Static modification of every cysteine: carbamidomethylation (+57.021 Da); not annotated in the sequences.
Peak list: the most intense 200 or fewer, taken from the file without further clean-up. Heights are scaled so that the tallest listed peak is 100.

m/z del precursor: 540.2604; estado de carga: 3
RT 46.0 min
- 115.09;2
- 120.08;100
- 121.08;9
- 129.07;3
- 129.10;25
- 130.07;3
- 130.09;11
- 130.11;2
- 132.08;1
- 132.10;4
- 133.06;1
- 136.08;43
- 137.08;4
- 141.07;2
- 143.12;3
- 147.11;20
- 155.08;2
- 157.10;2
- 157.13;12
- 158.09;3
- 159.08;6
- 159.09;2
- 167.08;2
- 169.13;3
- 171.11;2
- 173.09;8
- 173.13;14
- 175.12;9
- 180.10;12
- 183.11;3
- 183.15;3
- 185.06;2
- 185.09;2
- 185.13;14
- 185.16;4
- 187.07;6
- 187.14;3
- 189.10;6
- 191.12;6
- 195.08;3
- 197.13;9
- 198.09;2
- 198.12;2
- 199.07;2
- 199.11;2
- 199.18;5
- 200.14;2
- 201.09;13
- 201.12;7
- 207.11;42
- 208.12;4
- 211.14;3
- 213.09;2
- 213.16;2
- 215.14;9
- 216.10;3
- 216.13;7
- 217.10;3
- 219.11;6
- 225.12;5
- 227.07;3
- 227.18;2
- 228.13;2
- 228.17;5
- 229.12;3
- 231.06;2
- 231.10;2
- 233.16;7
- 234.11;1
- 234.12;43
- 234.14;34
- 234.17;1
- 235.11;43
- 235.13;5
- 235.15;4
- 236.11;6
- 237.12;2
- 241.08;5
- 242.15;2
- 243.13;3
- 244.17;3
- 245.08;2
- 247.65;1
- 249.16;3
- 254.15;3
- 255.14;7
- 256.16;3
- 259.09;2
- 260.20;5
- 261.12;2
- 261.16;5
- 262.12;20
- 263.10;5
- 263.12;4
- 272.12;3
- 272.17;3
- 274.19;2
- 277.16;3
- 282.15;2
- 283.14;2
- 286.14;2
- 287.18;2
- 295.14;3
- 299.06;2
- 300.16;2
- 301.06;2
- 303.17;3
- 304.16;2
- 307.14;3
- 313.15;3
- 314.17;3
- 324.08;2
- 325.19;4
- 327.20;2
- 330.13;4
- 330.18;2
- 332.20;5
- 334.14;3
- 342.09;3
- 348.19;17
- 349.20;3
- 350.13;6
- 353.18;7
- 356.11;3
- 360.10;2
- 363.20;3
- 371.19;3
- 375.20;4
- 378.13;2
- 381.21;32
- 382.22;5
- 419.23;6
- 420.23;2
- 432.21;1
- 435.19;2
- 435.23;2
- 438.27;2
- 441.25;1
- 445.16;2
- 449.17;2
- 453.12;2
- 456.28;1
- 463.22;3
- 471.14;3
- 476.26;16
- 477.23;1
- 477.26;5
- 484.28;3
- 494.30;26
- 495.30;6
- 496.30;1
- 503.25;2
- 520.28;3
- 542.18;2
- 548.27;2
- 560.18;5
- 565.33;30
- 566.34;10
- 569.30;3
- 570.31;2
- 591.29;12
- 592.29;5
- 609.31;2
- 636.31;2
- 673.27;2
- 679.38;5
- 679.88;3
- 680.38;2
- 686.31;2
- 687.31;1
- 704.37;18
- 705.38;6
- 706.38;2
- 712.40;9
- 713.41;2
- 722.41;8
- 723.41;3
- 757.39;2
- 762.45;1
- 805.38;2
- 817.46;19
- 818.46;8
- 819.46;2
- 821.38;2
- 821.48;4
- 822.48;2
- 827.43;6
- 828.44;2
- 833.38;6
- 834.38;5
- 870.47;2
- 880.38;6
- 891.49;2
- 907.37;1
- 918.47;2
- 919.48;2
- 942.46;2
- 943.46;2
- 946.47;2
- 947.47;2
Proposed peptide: AYIAEEDDFALFSK
Probability: 0.99
Formula: C75H107N15O25
Precursor mass error: +1.9 ppm
Bonds covered: 12 of 13
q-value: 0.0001
Taxon: Aliivibrio salmonicida
Measured neutral mass: 1617.759 Da
Annotated peaks: 120.08 [F immonium] | 121.08 [F immonium 13C] | 129.10 [y1-H2O] | 130.09 [y1-NH3] | 130.11 [y1-H2O 13C] | 136.08 [Y immonium] | 137.08 [Y immonium 13C] | 147.11 [y1] | 157.13 [int. IA-CO] | 173.09 [int. AE-CO] | 185.13 [int. IA] | 191.12 [int. FA-CO] | 201.09 [int. AE] | 207.11 [a2] | 208.12 [a2 13C] | 216.13 [y2-H2O] | 217.10 [b2-H2O] | 219.11 [int. FA] | 227.07 [int. ED-H2O] | 231.06 [int. DD] | 231.10 [int. EE-CO] | 233.16 [int. LF-CO] | 234.14 [y2] | 235.11 [b2] | 236.11 [b2 13C] | 241.08 [int. EE-H2O] | 245.08 [int. ED] | 247.65 [y4²⁺] | 249.16 [int. YI-CO] | 259.09 [int. EE] | 261.16 [int. LF] | 263.10 [int. DF] | 277.16 [int. YI] | 314.17 [int. IAE] | 330.13 [int. AEE] | 330.18 [b3-H2O] | 332.20 [int. FAL] | 334.14 [int. DFA] | 342.09 [int. EDD-H2O] | 348.19 [b3] | 349.20 [b3 13C] | 360.10 [int. EDD] | 363.20 [y3-H2O] | 378.13 [int. DDF] | 381.21 [y3] | 382.22 [y3 13C] | 419.23 [b4] | 420.23 [b4 13C] | 445.16 [int. AEED] | 449.17 [int. DDFA] | 463.22 [y8-NH3²⁺] | 477.23 [int. YIAE] | 494.30 [y4] | 495.30 [y4 13C] | 496.30 [y4 13C2] | 520.28 [a5] | 548.27 [b5] | 565.33 [y5] | 566.34 [y5 13C] | 712.40 [y6] | 713.41 [y6 13C] | 827.43 [y7] | 828.44 [y7 13C] | 907.37 [b8] | 942.46 [y8] | 943.46 [y8 13C]
Likely interfering peptide: DAEVRDFIL, charge 2, m/z 539.28; its peaks: 132.10 [y1] | 187.07 [b2] | 686.31 [b6] | 762.45 [y6] | 833.38 [b7] | 891.49 [y7] | 946.47 [b8]

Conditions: Species of origin: Aliivibrio salmonicida LFI1238. The digest was prepared with trypsin. Tandem mass spectra were obtained on Q Exactive by means of HCD fragmentation.